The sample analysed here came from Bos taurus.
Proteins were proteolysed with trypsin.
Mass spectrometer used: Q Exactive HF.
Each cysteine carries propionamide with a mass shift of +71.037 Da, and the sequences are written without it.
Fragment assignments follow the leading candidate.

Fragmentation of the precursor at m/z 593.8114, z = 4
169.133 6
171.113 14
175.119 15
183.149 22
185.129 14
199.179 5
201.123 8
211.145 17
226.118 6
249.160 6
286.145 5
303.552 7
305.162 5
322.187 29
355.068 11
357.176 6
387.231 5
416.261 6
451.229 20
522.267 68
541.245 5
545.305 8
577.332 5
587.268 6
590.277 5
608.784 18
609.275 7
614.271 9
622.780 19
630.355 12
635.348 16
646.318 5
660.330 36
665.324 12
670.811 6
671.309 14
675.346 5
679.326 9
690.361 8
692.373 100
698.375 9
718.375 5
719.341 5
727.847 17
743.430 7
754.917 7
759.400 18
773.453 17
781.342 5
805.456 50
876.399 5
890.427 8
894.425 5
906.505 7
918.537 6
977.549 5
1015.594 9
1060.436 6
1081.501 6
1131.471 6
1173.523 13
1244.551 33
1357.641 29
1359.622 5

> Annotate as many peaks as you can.
175.12,y1+
322.19,y2+
451.23,y3+
226.12,y3++
522.27,y4+
635.35,y5+
692.37,y6+
805.46,y7+
918.54,y8+
1015.59,y9+
185.13,b2+
1081.50,b10+
541.25,b10++
1244.55,b11+
622.78,b11++
1357.64,b12+
679.33,b12++
727.85,b13++
305.16,y2-NH3+
675.35,y6-NH3+
614.27,b11-NH3++
670.81,b12-NH3++
719.34,b13-NH3++
171.11,internal-LG
183.15,internal-LP-CO
201.12,internal-SI
211.15,internal-LP

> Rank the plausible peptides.
IANDSSINHEYLPILGLAEFR
Certainty: 99%
Lower-ranked matches: nothing close